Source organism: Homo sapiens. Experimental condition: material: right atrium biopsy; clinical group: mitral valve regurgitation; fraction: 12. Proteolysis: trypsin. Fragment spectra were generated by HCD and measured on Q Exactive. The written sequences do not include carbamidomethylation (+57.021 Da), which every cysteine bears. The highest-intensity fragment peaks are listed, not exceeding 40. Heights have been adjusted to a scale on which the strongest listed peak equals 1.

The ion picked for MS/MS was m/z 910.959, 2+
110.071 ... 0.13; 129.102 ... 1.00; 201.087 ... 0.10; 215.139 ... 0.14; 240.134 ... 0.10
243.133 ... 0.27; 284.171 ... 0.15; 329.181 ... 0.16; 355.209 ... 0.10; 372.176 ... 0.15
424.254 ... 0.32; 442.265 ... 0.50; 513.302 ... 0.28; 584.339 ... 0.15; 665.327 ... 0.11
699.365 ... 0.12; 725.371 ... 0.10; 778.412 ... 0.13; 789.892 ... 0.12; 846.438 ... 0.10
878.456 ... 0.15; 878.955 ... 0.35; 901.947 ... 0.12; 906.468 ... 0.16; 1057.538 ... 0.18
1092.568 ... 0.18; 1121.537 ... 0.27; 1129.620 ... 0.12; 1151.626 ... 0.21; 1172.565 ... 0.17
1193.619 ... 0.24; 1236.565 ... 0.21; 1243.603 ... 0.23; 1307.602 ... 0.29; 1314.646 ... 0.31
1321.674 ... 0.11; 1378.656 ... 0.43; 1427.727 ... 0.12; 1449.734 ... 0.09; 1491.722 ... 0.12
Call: LEEAGGATSVQIEM[Oxidation]NKK, probability 0.99
PTMs: oxidation on M14
Chemical formula: C75H129N21O29S
Monoisotopic mass: 1819.8986 Da
Bond coverage: 8 of 16
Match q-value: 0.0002
Observed mass: 1819.903 Da
Order taken from the database: L1-E2, A4-G5, G6-A7, S9-V10, E13-K17
Fragment assignments: y1-H2O 129.102; precursor-CH4SO 2+ 878.955; b2 243.133; y10 1193.619; y9 1092.568; y7 906.468; b3 372.176; a2 215.139; y6 778.412; y15 2+ 789.892; precursor-H2O 2+ 901.947; y10-CH4SO 1129.620; y5 665.327; y12 1321.674; y14 2+ 725.371; y14 1449.734